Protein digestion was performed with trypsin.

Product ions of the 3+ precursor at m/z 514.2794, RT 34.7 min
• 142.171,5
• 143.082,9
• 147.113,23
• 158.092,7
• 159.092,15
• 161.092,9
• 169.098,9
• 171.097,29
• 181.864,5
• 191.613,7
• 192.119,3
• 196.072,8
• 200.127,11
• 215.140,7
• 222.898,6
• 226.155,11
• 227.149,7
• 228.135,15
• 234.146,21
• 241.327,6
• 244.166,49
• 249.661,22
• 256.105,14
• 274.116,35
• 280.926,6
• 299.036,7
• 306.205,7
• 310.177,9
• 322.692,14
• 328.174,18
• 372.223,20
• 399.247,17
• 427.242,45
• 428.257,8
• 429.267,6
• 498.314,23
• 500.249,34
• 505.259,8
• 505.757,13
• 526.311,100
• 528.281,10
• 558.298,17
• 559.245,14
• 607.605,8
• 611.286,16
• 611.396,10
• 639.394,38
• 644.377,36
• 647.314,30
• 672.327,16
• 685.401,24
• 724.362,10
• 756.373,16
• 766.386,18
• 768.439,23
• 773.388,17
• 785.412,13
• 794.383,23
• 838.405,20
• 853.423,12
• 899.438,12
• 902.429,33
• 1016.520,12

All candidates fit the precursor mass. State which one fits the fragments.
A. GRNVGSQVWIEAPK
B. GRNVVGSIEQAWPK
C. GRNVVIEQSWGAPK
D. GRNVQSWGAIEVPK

Answer: C (GRNVVIEQSWGAPK).

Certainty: very strong, 99%
Fragment annotation: y(1)+ at 147.113; imm. W at 159.092; y(2)-H2O+ at 226.155; y(2)+ at 244.166; b(3)+ at 328.174; y(4)+ at 372.223; a(4)+ at 399.247; b(4)+ at 427.242; a(5)+ at 498.314; b(5)+ at 526.311; y(5)+ at 558.298; a(6)+ at 611.396; b(6)+ at 639.394; y(7)-NH3+ at 756.373; b(7)+ at 768.439; y(7)+ at 773.388; y(8)+ at 902.429